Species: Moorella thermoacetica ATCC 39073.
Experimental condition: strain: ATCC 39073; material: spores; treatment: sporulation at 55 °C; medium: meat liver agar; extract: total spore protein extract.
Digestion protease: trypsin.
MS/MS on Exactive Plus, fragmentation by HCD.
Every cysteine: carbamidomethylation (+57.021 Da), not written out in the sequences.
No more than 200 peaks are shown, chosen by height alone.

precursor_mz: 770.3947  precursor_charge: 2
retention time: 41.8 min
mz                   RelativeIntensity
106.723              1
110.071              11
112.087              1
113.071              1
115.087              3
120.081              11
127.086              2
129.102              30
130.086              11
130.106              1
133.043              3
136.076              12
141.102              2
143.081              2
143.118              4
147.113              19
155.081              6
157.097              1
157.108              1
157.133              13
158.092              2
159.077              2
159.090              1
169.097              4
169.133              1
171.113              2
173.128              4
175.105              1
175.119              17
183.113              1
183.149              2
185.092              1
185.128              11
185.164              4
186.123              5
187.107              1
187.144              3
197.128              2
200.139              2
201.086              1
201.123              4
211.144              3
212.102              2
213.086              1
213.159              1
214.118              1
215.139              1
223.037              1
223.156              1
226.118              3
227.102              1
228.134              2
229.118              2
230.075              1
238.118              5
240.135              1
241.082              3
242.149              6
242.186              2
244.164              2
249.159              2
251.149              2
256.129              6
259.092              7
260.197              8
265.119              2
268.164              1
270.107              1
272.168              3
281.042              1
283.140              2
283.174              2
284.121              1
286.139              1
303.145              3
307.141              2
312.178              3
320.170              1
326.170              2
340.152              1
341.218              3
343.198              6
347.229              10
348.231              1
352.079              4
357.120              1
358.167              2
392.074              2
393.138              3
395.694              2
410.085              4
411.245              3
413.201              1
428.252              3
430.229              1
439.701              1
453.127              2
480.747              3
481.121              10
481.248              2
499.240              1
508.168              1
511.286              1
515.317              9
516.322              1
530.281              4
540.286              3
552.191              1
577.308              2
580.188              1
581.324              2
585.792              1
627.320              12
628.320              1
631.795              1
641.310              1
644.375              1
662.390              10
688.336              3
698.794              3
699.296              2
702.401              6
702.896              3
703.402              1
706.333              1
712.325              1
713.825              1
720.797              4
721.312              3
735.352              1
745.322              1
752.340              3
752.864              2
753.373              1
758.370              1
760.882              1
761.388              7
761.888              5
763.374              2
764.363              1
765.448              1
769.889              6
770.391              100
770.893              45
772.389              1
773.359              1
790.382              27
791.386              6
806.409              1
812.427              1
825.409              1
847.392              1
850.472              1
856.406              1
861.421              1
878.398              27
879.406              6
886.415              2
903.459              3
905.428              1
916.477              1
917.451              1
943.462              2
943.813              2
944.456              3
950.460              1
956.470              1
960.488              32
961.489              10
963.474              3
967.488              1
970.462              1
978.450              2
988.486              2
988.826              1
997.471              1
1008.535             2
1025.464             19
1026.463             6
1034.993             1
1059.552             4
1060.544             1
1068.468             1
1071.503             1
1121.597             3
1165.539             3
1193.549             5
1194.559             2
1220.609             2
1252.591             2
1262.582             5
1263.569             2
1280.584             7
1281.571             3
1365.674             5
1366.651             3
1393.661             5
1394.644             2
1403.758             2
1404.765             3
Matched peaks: 147.11: y1 +K, 260.20: y2 +L, 347.23: y3 +S, 515.32: y5 +PA, 662.39: y6 +F, 963.47: y9 +GED, 1220.61: y12 +GTV, 320.17: b2 +YR, 577.31: b5 +GTV, 763.37: b7 +GE, 878.40: b8 +D, 439.70: b8++, 1025.46: b9 +F, 1193.55: b11 +PA, 1280.58: b12 +S, 1393.66: b13 +L, 129.10: y1-H2O, 130.09: y1-NH3, 242.19: y2-H2O, 644.38: y6-H2O, 303.15: b2-NH3, 1262.58: b12-H2O, 1263.57: b12-NH3, 631.80: b12-H2O++, 688.34: b13-H2O++, 997.47: a9, 1252.59: a12, 1365.67: a13, 761.39: p-H2O++, 770.39: p++, 238.12: int PAS-H2O, 256.13: int PAS, 286.14: int VGE, 112.09: imm(R-NH3), 120.08: imm(F), 136.08: imm(Y), 130.11: y1-H2O iso1, 348.23: y3 iso1, 516.32: y5 iso1, 761.89: p-H2O++ iso1, 770.89: p++ iso1, 879.41: b8 iso1, 1026.46: b9 iso1, 1194.56: b11 iso1
Putative peptide: YRGTVGEDFPASLK
Conf.: 0.99
Alternatives: none close
Molecular formula: C69H106N18O22
Precursor error: +1.3 ppm
Matched intensity: 47%
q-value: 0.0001
Residues whose order the peaks leave open: Y1-R2, G3-V5, G6-E7, P10-A11